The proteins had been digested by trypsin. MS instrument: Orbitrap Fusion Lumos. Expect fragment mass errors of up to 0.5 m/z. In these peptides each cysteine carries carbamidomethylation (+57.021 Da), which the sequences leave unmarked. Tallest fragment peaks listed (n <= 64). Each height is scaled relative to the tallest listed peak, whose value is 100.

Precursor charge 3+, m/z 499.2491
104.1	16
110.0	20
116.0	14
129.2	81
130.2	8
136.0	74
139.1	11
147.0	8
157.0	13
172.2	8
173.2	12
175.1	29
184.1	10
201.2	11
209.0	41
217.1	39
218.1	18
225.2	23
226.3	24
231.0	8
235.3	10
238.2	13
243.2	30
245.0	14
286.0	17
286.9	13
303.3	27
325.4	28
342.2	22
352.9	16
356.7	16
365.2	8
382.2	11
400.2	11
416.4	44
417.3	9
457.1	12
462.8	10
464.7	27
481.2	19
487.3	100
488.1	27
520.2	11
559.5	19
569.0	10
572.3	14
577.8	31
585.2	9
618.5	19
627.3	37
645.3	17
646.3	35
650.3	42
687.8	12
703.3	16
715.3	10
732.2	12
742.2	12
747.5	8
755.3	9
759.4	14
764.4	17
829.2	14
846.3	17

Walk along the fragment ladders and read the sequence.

The precursor's neutral mass is 1494.725 Da, given m/z 499.2491 and charge 3+.

Starting from water plus a proton (19.018), the y series reads from the C-terminus:
y1 175.1: +156.1 = R
y3 416.4: +241.3 = a gap that could be K/Q + L/I
y4 487.3: +70.9 = A
y5 650.3: +163.0 = Y
y6 764.4: +114.1 = N
MH+ - last y ion: 731.3 = an open gap

Stepping through the b ions from the N-terminus, beginning from a proton (1.007):
b2 243.2: +242.2 = a gap that could be E + L/I, or K/Q + N
b3 342.2: +99.0 = V
b5 572.3: +230.1 = a gap that could be D + D, or E + T, or M + V
b6 732.2: +159.9 = C(+57.02)
b7 846.3: +114.1 = N

From these steps alone: {242.2}V{230.1}CNYA{241.3}R.

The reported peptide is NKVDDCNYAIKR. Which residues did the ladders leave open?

The gap of 242.2 is NK, calculated 242.138.
The gap of 230.1 is DD, calculated 230.054.
The gap of 241.3 is IK, calculated 241.179.
Calculated mass 1494.725 Da; observed 1494.725 Da.

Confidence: 0.99
Peaks accounted for:
487.3: y4
136.0: imm(Y)
416.4: y3
650.3: y5
627.3: y10^2+
577.8: y9^2+
243.2: b2
175.1: y1
488.1: y4 isotope
225.2: b2-18
342.2: b3
764.4: y6
846.3: b7
572.3: b5
732.2: b6
520.2: y8^2+
462.8: y7^2+
417.3: y3 isotope
747.5: y6-17